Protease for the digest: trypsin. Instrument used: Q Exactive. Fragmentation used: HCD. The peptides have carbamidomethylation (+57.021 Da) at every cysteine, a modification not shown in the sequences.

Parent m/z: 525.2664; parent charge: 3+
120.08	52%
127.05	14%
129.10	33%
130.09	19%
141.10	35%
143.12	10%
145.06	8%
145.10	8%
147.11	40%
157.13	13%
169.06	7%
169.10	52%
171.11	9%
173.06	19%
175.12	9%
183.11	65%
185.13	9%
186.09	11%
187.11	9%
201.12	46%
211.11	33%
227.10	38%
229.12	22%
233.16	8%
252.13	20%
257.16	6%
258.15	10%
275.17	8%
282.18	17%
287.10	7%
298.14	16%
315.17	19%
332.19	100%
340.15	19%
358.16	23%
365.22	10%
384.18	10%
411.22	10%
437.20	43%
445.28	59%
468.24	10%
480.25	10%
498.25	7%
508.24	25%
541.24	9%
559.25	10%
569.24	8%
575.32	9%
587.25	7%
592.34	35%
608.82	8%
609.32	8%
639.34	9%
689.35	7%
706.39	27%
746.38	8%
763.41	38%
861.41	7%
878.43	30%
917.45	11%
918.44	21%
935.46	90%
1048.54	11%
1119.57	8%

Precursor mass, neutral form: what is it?
Take the m/z, subtract 1.00728, multiply what remains by 3, and you get 1572.777 Da.

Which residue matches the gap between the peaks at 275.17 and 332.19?
The gap is 57.02, which matches glycine (G), residue mass 57.02.

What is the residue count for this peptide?
Length: 15 residues.

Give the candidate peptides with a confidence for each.
EVEPALGN(deam)GNFLGQK
Match confidence: confident

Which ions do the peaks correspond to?
- 147.11: y1
- 275.17: y2
- 332.19: y3
- 445.28: y4
- 592.34: y5
- 706.39: y6
- 763.41: y7
- 878.43: y8
- 935.46: y9
- 468.24: y9^2+
- 1048.54: y10
- 1119.57: y11
- 608.82: y12^2+
- 229.12: b2
- 358.16: b3
- 639.34: b6
- 129.10: y1-H2O
- 130.09: y1-NH3
- 257.16: y2-H2O
- 258.15: y2-NH3
- 315.17: y3-NH3
- 575.32: y5-NH3
- 689.35: y6-NH3
- 746.38: y7-NH3
- 861.41: y8-NH3
- 211.11: b2-H2O
- 340.15: b3-H2O
- 437.20: b4-H2O
- 508.24: b5-H2O
- 201.12: a2
- 141.10: int(PA-CO)
- 143.12: int(LG-CO)
- 145.06: int(GN(deam)-CO)
- 157.13: int(AL-CO)
- 169.10: int(PA)
- 171.11: int(LG)
- 173.06: int(GN(deam))
- 185.13: int(AL)
- 186.09: int(GQ)
- 227.10: int(EP)
- 282.18: int(PAL)
- 287.10: int(N(deam)GN)
- 298.14: int(EPA)
- 411.22: int(EPAL)
- 120.08: imm F
- 609.32: y12^2+ isotope

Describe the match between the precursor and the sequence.
Compared with the calculated m/z (525.2667), the error amounts to -0.6 ppm.

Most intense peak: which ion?
The m/z 332.19 peak is y3, meaning the last 3 residues (GQK), charge 1+.

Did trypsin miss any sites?
Count: 0.